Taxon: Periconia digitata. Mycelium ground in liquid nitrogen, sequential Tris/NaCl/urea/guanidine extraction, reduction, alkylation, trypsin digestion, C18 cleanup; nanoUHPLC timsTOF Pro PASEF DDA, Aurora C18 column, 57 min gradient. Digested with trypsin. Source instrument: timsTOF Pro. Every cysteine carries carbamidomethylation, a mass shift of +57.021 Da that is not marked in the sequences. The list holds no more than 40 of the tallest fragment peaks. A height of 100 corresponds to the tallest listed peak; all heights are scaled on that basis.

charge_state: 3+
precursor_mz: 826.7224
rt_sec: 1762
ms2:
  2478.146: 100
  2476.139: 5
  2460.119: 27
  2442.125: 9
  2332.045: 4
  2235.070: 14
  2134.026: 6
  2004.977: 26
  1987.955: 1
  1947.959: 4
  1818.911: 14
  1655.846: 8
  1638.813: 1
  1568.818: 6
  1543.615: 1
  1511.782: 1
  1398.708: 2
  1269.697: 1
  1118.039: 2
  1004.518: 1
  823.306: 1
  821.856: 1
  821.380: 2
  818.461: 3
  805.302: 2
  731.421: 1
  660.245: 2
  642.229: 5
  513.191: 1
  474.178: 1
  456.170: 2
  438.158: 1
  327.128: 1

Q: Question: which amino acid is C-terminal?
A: Residue: lysine (K).

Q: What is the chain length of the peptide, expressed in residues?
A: 23 residues long.

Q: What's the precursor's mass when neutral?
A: (m/z − 1.00728) × 3 = 2477.145 Da.

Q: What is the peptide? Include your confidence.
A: ENTEGEYSGLEHQSVSGVVESLK (firm)

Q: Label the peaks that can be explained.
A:
mz,ion
327.128,b_3-H2O
456.170,b_4-H2O
474.178,b_4
513.191,b_5-H2O
642.229,b_6-H2O
660.245,b_6
731.421,y_7
805.302,b_7-H2O
818.461,y_8
821.856,b_15-H2O(2+)
823.306,b_7
1118.039,y_21(2+)
1398.708,y_13
1511.782,y_14
1543.615,b_14-H2O
1568.818,y_15
1638.813,y_16-NH3
1655.846,y_16
1818.911,y_17
1947.959,y_18
1987.955,y_19-NH3
2004.977,y_19
2134.026,y_20
2235.070,y_21
2332.045,b_22
2478.146,p